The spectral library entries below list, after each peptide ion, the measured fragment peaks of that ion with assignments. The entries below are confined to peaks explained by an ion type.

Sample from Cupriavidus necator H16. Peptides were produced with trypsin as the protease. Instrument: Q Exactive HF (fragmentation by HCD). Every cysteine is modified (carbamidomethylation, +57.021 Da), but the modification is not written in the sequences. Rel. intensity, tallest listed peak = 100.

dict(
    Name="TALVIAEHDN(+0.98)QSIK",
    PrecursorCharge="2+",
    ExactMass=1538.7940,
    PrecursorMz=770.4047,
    msms=[(129.102, 9.4, "y1-H2O+"), (130.086, 9.9, "y1-NH3+"), (145.097, 12.7, "a2+"), (147.113, 16.7, "y1+"), (173.092, 44.9, "b2+"), (185.165, 10.4, "int(LV-CO)"), (213.160, 9.4, "int(LV)"), (260.197, 6.1, "y2+"), (284.197, 4.4, "int(ALV)"), (286.176, 100.0, "b3+"), (347.230, 5.6, "y3+"), (357.249, 15.5, "a4+"), (367.234, 6.8, "b4-H2O+"), (385.244, 50.0, "b4+"), (475.287, 11.7, "y4+"), (498.329, 7.6, "b5+"), (521.745, 4.8, "y9++"), (578.286, 21.8, "y10++"), (590.317, 8.4, "y5+"), (627.820, 17.4, "y11++"), (684.362, 14.4, "y12++"), (705.343, 13.3, "y6+"), (719.881, 3.9, "y13++"), (761.398, 4.0, "precursor-H2O++"), (842.401, 26.6, "y7+"), (953.433, 6.0, "y8-H2O+"), (971.444, 27.5, "y8+"), (1042.481, 74.1, "y9+"), (1065.521, 7.9, "b10+"), (1137.555, 4.2, "y10-H2O+"), (1155.565, 65.8, "y10+"), (1193.581, 4.4, "b11+"), (1254.631, 22.6, "y11+"), (1262.604, 5.7, "b12-H2O+"), (1280.605, 6.6, "b12+")]
)
P(correct): 99%

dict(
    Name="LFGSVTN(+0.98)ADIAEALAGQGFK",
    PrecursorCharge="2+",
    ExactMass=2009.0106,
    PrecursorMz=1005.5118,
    msms=[(201.124, 8.1, "int(VT)"), (233.165, 44.1, "a2+"), (261.160, 36.9, "b2+"), (274.119, 14.5, "int(FGS-H2O)"), (292.129, 10.0, "int(FGS)"), (318.181, 21.6, "b3+"), (351.203, 17.1, "y3+"), (387.203, 36.2, "b4-H2O+"), (403.146, 8.7, "int(TN(+0.98)AD)"), (405.213, 20.9, "b4+"), (479.261, 7.5, "y4+"), (486.271, 17.1, "b5-H2O+"), (536.283, 43.8, "y5+"), (587.319, 8.2, "b6-H2O+"), (607.320, 46.6, "y6+"), (720.407, 23.5, "y7+"), (753.875, 11.4, "y15++"), (791.445, 29.1, "y8+"), (920.484, 30.4, "y9+"), (991.521, 64.0, "y10+"), (1104.606, 27.3, "y11+"), (1219.632, 51.5, "y12+"), (1290.670, 30.8, "y13+"), (1405.696, 73.0, "y14+"), (1488.733, 8.5, "y15-H2O+"), (1489.734, 8.8, "y15-H2O+ iso1"), (1506.745, 100.0, "y15+"), (1605.813, 13.6, "y16+"), (1749.868, 11.6, "y18+")]
)
P(correct): 99%

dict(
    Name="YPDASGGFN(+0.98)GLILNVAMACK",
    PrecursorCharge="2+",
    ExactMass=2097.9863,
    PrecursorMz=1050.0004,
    msms=[(233.129, 41.9, "a2+"), (284.124, 53.1, "int(PDA)"), (307.143, 82.3, "y2+"), (376.150, 63.7, "b3+"), (378.181, 81.1, "y3+"), (419.192, 30.3, "a4+"), (447.188, 38.4, "b4+"), (509.222, 68.9, "y4+"), (580.258, 100.0, "y5+"), (679.329, 38.5, "y6+"), (793.369, 63.3, "y7+"), (906.454, 81.4, "y8+"), (910.357, 62.9, "b9+"), (968.467, 32.0, "y19++"), (1019.541, 41.5, "y9+"), (1080.464, 36.8, "b11+"), (1189.644, 86.1, "y11+"), (1193.547, 34.3, "b12+"), (1304.675, 97.4, "y12+"), (1565.784, 39.0, "y15+"), (1652.813, 40.0, "y16+")]
)
P(correct): 99%

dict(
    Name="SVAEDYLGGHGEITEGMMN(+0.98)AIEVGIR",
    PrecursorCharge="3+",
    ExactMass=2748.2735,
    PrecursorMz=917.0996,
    msms=[(201.087, 7.0, "int(AE)"), (231.097, 4.9, "int(TE)"), (258.145, 11.2, "b3+"), (288.119, 13.4, "int(TEG)"), (316.114, 8.5, "int(AED)"), (318.112, 4.8, "int(EGM)"), (345.225, 13.4, "y3+"), (444.293, 15.2, "y4+"), (484.204, 5.2, "b5-H2O+"), (502.215, 4.8, "b5+"), (502.266, 7.2, "y9++"), (573.336, 25.5, "y5+"), (686.420, 32.6, "y6+"), (757.457, 36.0, "y7+"), (808.365, 7.0, "b16++"), (872.484, 100.0, "y8+"), (986.466, 8.5, "y19++"), (1003.524, 63.8, "y9+"), (1043.012, 6.1, "y20++"), (1124.539, 4.9, "y21++"), (1134.566, 11.4, "y10+"), (1182.054, 6.4, "y22++"), (1191.587, 32.6, "y11+"), (1215.528, 19.2, "b12+"), (1246.575, 5.5, "y23++"), (1282.096, 16.1, "y24++"), (1320.631, 9.6, "y12+"), (1328.612, 21.5, "b13+"), (1411.654, 5.0, "b14-H2O+"), (1421.678, 13.6, "y13+"), (1615.725, 13.6, "b16+"), (1720.825, 6.9, "y16+"), (1746.768, 8.6, "b17+")]
)
P(correct): 99%